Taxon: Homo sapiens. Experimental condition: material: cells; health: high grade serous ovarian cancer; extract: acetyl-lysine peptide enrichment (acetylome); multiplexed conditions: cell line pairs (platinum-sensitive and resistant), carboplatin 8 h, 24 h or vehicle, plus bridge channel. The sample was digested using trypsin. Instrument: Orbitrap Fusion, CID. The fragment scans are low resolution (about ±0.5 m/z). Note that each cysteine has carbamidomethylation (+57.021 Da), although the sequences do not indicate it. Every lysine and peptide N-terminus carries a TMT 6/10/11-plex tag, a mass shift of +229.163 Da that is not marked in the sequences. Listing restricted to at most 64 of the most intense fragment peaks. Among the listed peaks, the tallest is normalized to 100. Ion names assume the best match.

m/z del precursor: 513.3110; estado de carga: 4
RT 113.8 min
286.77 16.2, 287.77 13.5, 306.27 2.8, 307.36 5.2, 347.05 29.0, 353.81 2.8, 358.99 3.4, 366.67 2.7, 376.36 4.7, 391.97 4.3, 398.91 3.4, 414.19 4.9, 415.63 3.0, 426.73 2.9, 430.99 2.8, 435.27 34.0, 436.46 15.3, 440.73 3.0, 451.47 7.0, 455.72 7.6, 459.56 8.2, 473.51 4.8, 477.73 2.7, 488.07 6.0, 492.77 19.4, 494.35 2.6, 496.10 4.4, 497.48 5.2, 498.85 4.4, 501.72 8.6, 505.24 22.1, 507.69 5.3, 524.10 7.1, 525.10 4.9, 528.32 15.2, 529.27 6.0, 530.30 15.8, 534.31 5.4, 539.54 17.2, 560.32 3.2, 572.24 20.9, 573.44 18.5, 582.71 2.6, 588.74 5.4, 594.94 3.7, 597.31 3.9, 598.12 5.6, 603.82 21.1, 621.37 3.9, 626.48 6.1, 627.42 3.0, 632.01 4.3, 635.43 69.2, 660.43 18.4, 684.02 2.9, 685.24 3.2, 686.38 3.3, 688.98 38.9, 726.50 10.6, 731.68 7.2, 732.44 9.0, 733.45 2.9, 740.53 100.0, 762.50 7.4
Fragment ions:
286.77 y4++
414.19 b2
435.27 y3
459.56 y12+++
528.32 b3
529.27 b3 isotope
530.30 b8++
539.54 b13+++
572.24 y4
603.82 y10++
732.44 b5
733.45 b5 isotope
Suggested sequence: ALNFGLGRPLPLHFLR
Estimated probability: 99%
Modifications: only the fixed ones
Calculated monoisotopic mass: 2049.2203 Da
Share of listed intensity explained: 24%
Backbone bonds with an ion: 8 of 15
Source protein: G2/mitotic-specific cyclin-B1 (CCNB1, P14635)
Organism: Homo sapiens
Residues the ladder does not order: A1-L2, G7-R8, P9-L12, F14-R16